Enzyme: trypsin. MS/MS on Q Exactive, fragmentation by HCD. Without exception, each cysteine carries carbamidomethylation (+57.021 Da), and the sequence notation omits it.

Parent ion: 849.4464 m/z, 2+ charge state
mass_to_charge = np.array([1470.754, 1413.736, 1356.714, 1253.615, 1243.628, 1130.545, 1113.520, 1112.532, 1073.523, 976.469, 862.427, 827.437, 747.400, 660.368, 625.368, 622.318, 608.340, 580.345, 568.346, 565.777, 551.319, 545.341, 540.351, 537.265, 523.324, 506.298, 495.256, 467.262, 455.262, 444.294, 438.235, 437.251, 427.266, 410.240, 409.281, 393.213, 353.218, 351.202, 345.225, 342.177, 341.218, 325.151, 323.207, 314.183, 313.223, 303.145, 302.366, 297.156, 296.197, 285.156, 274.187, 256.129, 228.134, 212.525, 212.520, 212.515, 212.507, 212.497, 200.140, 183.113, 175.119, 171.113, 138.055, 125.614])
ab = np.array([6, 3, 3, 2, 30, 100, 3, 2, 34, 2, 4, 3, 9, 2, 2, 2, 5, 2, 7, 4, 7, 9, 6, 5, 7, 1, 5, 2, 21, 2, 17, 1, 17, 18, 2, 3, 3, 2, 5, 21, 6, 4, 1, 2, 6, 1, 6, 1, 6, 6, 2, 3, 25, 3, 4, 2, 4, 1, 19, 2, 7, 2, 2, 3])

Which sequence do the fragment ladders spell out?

Neutral precursor mass: 1696.878 Da, from m/z 849.4464 at charge 2+.

Stepping through the y ions from the C-terminus, beginning from water plus a proton (19.018):
y1 175.119: +156.101 = R
y2 274.187: +99.068 = V
y3 345.225: +71.038 = A
y4 444.294: +99.069 = V
y5 545.341: +101.047 = T
y6 660.368: +115.027 = D
y7 747.400: +87.032 = S
y8 862.427: +115.027 = D
y9 976.469: +114.042 = N
y10 1073.523: +97.054 = P
y11 1130.545: +57.022 = G
y12 1243.628: +113.083 = L/I
y13 1356.714: +113.086 = L/I
y14 1413.736: +57.022 = G
y15 1470.754: +57.018 = G
Difference between MH+ and the last y ion: 227.13 = a gap that could be A + R, or L/I + N, or Q + V

b ladder, read from the N-terminal end, beginning with a proton (1.007):
b2 228.134: +227.127 = a gap that could be A + R, or L/I + N, or Q + V
b3 285.156: +57.022 = G
b4 342.177: +57.021 = G
b5 455.262: +113.085 = L/I
b6 568.346: +113.084 = L/I
b7 625.368: +57.022 = G

Putting the steps together: <gap 227.127>GGLLGPNDSDTVAVR. This is not a full sequence. I and L are not distinguished.

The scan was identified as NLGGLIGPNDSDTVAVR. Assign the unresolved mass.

227.127 = NL (calculated 227.127)
Peptide mass: 1696.874 Da (calculated).

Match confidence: firm
Assigned peaks: 171.113 int. LG | 175.119 y1 | 200.140 a2 | 228.134 b2 | 274.187 y2 | 285.156 b3 | 314.183 a4 | 325.151 b4-NH3 | 341.218 int. LGGL | 342.177 b4 | 345.225 y3 | 427.266 y4-NH3 | 437.251 b5-H2O | 438.235 b5-NH3 | 444.294 y4 | 455.262 b5 | 537.265 y10++ | 540.351 a6 | 545.341 y5 | 551.319 b6-NH3 | 565.777 y11++ | 568.346 b6 | 608.340 b7-NH3 | 622.318 y12++ | 625.368 b7 | 660.368 y6 | 747.400 y7 | 862.427 y8 | 976.469 y9 | 1073.523 y10 | 1112.532 y11-H2O | 1113.520 y11-NH3 | 1130.545 y11 | 1243.628 y12 | 1356.714 y13 | 1413.736 y14 | 1470.754 y15